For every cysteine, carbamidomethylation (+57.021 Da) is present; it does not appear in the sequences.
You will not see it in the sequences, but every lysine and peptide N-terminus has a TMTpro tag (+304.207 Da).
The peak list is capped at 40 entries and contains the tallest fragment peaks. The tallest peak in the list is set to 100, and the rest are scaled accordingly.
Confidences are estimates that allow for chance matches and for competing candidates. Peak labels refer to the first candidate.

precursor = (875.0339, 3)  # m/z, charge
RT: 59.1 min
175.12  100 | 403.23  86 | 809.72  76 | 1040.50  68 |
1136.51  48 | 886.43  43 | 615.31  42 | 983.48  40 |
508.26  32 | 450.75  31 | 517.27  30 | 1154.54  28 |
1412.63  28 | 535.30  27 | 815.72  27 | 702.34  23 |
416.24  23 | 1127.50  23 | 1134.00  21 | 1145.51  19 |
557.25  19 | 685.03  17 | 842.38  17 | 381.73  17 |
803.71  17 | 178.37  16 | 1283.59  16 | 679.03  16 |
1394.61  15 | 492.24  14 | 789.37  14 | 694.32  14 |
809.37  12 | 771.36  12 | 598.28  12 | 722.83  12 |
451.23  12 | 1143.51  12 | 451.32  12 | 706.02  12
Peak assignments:
- y1 +R, 175.12
- y3 +LD, 403.23
- y5 +PD, 615.31
- y6 +S, 702.34
- y7 +S, 789.37
- y8 +P, 886.43
- y9 +P, 983.48
- y9²⁺, 492.24
- y10 +G, 1040.50
- y11 +N, 1154.54
- y12 +E, 1283.59
- y13 +E, 1412.63
- b2 +TE, 535.30
- b4²⁺ +AR, 381.73
- y5-NH3, 598.28
- y7-H2O, 771.36
- y13-H2O, 1394.61
- b5-H3PO4²⁺, 416.24
- b7-H3PO4²⁺, 557.25
- precursor-H3PO4³⁺, 842.38
First choice: TEARS(+79.97)S(+79.97)DEENGPPSSPDLDR
Certainty: 95%
Other candidates: nothing close
Molecular formula: C93[13C]7H162N28[15N]2O48P2
Monoisotopic mass: 2622.0809 Da
Bond coverage: 13 of 19
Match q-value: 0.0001
Order not shown by the fragments: T1-E2, A3-R4, S5-D7, P16-D17, L18-D19

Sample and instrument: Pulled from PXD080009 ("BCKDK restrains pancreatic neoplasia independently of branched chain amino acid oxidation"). Organism(s): Mus musculus. The sample: material: pancreas tissue; extract: phosphopeptide enrichment (Fe-NTA). Proteolysis: trypsin. The instrument in this experiment was Orbitrap Fusion Lumos; ions were fragmented by HCD.